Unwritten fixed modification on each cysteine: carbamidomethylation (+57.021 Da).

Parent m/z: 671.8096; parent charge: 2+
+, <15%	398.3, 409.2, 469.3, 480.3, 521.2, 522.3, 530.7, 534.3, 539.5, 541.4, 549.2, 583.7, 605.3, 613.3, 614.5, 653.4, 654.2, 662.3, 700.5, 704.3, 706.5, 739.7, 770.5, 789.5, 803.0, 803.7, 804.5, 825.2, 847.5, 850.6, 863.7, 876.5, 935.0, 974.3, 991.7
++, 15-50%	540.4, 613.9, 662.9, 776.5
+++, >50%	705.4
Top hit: ALS[Phospho]GSAAPGAAFSR
ID confidence: 80%
Alternatives: ALSGS[Phospho]AAPGAAFSR (20%)
Precursor neutral mass: 1341.605 Da
Identified fragments, assuming the first:
398.3: b5-H3PO4
469.3: b6-H3PO4
480.3: y4
534.3: y5-NH3
540.4: b7-H3PO4
541.4: b7-H3PO4+i
549.2: b6-H2O
662.9: precursor-H2O²⁺
705.4: y7
706.5: y7+i
776.5: y8
847.5: y9
991.7: y11

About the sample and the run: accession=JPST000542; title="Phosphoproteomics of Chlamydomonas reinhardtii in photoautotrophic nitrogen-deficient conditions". Recorded for this sample: organism: Chlamydomonas reinhardtii; material: cells; genotype: tar1-1 mutant; medium: photoautotrophic, nitrogen-deficient, air with 5% CO2. Digestion protease: trypsin. Acquisition was done on LTQ Orbitrap. Expect fragment mass errors of up to 0.5 m/z.